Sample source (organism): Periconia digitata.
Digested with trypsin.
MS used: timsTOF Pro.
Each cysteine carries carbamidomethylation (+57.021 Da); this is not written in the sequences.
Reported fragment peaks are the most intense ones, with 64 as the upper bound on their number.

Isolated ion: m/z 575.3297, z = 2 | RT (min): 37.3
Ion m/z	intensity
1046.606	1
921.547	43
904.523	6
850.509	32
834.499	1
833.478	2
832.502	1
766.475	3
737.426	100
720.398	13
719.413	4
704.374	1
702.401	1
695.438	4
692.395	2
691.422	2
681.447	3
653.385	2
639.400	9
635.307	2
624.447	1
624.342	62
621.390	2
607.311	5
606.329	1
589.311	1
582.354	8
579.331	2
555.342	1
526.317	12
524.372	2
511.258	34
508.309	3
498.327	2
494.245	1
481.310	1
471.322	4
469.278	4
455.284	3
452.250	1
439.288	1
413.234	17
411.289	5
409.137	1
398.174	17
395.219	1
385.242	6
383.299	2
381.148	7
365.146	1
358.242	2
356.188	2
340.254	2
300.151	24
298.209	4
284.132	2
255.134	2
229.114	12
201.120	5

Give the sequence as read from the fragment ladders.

The uncharged mass of the precursor at m/z 575.3297 (2+) is 1148.645 Da.

y series, read from the C-terminus, beginning at water plus a proton (19.018):
y2 284.132: +265.114 = tentatively H + Q, order unknown
y3 398.174: +114.042 = N
y4 511.258: +113.084 = L/I
y5 624.342: +113.084 = L/I
y6 737.426: +113.084 = L/I
y7 850.509: +113.083 = L/I
y8 921.547: +71.038 = A
MH+ - last y ion: 228.11 = tentatively D + L/I, or E + V, or M + P, or N + N, order unknown

b ladder as read from the N-terminus, with a proton (1.007) as the base:
b2 229.114: +228.107 = tentatively D + L/I, or E + V, or M + P, order unknown
b3 300.151: +71.037 = A
b4 413.234: +113.083 = L/I
b5 526.317: +113.083 = L/I
b6 639.400: +113.083 = L/I

What the steps support is [228.107 Da]ALLLLN[265.114 Da]; they leave the rest open. Read L as L or I.

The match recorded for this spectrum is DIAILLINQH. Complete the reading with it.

- DI: calculated 228.111, observed 228.107
- QH: calculated 265.117, observed 265.114
Calculated mass 1148.655 Da; observed 1148.645 Da.

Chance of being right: 99%
Explained peaks: 284.132 y2, 398.174 y3, 511.258 y4, 624.342 y5, 737.426 y6, 850.509 y7, 921.547 y8, 229.114 b2, 300.151 b3, 413.234 b4, 526.317 b5, 639.400 b6, 381.148 y3-17, 607.311 y5-17, 720.398 y6-17, 833.478 y7-17, 904.523 y8-17, 395.219 b4-18, 508.309 b5-18, 621.390 b6-18, 201.120 a2, 385.242 a4, 498.327 a5, 298.209 int. IAI, 340.254 int. ILL, 356.188 int. INQ, 411.289 int. IAIL